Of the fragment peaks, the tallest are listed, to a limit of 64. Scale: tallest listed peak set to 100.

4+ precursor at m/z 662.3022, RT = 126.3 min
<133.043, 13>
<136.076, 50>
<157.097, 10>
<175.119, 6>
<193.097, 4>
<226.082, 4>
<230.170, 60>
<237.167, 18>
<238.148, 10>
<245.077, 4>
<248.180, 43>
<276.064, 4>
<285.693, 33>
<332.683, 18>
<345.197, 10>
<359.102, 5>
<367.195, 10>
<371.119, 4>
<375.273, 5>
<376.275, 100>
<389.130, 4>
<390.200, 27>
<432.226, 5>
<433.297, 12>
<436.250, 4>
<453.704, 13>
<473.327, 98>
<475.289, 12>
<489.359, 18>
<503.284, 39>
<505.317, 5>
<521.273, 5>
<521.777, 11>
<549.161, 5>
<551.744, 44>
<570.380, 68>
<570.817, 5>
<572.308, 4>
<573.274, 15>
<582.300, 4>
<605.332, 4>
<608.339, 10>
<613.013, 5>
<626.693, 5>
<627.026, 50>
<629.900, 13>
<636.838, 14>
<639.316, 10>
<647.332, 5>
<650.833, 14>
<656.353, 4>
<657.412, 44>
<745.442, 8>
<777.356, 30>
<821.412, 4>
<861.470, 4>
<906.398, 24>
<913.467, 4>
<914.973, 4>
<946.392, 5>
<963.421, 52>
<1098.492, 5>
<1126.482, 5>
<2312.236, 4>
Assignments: y1+ 376.275, y2+ 473.327, y3+ 570.380, tag ion 230.170, b6+ 963.421, imm. Y 136.076, y4+ 657.412, b2+ 503.284, y3++ 285.693, b4+ 777.356, b1+ 390.200, b5+ 906.398, y2++ 237.167, imm. C(cam) 133.043, a2+ 475.289, b6-NH3+ 946.392, b7+ 1126.482, a7+ 1098.492, int. DC(cam) 276.064, int. SGED 389.130, int. ED 245.077
Leading candidate: (tmt)-C(cam)IC(cam)NEGYSGEDC(cam)SEVSPPK(tmt) (almost certain, 99%)
Bond coverage: 10 of 18
Protein match: Tenascin (TNC, P24821)
Position in protein: 609-627
Species: Homo sapiens
Neutral mass: 2645.180 Da
Residues the ladder does not order: C3-N4, S8-V15

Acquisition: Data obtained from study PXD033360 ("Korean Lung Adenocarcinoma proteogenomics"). The material is from Homo sapiens. Conditions of this sample: material: lung tissue; clinical group: never-smoker lung adenocarcinoma without EGFR or ALK alteration; extract: tryptic peptides, high-pH reversed-phase fraction, global proteome; fraction: 18. Enzyme: trypsin. Fragmentation was carried out by HCD, with Q Exactive as the instrument.